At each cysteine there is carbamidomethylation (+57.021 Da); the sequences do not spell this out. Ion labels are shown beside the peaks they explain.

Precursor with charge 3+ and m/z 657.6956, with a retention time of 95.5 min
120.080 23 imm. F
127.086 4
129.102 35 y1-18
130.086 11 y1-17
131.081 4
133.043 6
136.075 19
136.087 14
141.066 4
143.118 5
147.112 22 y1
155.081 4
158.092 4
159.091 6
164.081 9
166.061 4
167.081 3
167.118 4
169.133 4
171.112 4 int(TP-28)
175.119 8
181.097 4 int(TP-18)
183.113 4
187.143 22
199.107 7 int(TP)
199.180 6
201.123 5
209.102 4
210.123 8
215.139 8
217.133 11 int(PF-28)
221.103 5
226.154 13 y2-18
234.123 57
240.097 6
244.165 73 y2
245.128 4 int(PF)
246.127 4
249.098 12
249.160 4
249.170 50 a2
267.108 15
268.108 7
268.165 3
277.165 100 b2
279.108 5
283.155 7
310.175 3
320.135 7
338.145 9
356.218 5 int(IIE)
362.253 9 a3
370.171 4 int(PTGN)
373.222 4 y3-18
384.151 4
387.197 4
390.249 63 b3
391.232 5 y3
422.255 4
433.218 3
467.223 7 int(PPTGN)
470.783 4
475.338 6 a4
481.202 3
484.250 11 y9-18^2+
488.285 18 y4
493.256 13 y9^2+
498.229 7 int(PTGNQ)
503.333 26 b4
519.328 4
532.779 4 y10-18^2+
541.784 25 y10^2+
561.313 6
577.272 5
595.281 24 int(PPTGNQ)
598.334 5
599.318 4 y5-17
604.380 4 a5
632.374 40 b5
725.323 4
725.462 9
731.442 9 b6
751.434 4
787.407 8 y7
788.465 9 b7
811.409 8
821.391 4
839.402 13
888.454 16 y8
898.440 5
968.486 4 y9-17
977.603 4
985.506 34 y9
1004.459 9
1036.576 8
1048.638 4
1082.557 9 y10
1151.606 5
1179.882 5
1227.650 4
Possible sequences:
#1 (+26.02)-LHIIEVGTPPTGNQPFPK (0.90)
Modified residues: an acetaldehyde adduct on the N-terminus
Calculated monoisotopic mass: 1970.0625 Da
Explained intensity: 63%
From protein: Clathrin heavy chain 1 (CLTC, Q00610)
Protein's organism: Homo sapiens
Neutral mass: 1970.065 Da
Residues the ladder does not order: L1-H2, G12-Q14

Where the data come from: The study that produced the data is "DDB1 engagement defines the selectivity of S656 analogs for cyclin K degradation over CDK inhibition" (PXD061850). Sample from Homo sapiens. Recorded for this sample: strain: OCI-AML5; material: cells. For digestion, trypsin was used. The mass spectrometer used was Q Exactive HF, with HCD as the fragmentation method.